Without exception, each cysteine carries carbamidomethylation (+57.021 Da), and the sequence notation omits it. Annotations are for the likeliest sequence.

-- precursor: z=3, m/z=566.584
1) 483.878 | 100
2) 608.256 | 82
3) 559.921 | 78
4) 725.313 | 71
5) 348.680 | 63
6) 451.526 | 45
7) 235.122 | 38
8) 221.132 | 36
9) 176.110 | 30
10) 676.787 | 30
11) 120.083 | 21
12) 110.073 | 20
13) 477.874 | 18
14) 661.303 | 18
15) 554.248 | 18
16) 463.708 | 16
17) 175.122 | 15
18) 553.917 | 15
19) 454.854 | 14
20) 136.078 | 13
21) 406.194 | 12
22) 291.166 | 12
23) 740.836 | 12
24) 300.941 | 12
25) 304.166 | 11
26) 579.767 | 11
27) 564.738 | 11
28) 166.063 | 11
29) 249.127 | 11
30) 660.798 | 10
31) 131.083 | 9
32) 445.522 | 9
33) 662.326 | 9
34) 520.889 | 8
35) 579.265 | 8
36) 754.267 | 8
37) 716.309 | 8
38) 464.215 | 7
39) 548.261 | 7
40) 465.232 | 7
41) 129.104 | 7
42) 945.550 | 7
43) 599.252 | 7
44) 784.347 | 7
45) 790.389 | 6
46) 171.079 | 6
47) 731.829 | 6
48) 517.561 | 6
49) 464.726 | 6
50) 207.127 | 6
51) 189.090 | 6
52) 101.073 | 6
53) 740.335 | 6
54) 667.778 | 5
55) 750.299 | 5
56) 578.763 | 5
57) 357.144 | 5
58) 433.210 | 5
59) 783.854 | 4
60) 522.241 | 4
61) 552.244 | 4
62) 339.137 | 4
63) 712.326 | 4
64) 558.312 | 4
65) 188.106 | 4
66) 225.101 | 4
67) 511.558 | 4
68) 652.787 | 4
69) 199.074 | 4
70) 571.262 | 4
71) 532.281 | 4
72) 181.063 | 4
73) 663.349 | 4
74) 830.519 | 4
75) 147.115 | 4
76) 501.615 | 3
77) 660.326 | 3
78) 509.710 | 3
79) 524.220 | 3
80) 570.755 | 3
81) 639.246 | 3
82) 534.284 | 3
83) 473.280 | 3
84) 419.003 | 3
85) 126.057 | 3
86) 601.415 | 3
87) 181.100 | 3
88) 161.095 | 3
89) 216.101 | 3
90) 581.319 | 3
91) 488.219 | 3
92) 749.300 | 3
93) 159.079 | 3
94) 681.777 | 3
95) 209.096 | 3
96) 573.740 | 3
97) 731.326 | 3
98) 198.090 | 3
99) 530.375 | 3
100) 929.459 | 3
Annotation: 483.878 = y(12) 3+, 608.256 = y(10) 2+, 725.313 = y(12) 2+, 348.680 = y(5) 2+, 451.526 = y(11) 3+, 221.132 = a(2), 676.787 = y(11) 2+, 120.083 = Imm-F, 110.073 = Imm-H, 463.708 = y(7) 2+, 175.122 = y(1), 136.078 = Imm-Y, 406.194 = y(6) 2+, 291.166 = y(4) 2+, 564.738 = y(9) 2+, 249.127 = b(2), 716.309 = y(12)-H2O 2+, 465.232 = b(4)-H2O, 599.252 = y(10)-H2O 2+, 517.561 = y(13) 3+, 667.778 = y(11)-H2O 2+, 522.241 = int DRSY, 524.220 = int PHSSD, 639.246 = int PHSSDD, 581.319 = y(4)
Candidates, best first: {"FTPHSSDDDDRSYR": 0.99}
Calculated monoisotopic mass: 1696.7077 Da | Backbone bonds with an ion: 10 of 13 | Residues the ladder does not order: S6-D7, R11-Y13

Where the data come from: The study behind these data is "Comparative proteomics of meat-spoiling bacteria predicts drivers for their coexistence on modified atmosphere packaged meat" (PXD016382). Recorded for this sample: material: bacterial cells; medium: meat simulation medium; time: exponential growth phase. Protease: trypsin. The peptide ions were fragmented by HCD; the mass spectrometer was Q Exactive HF-X.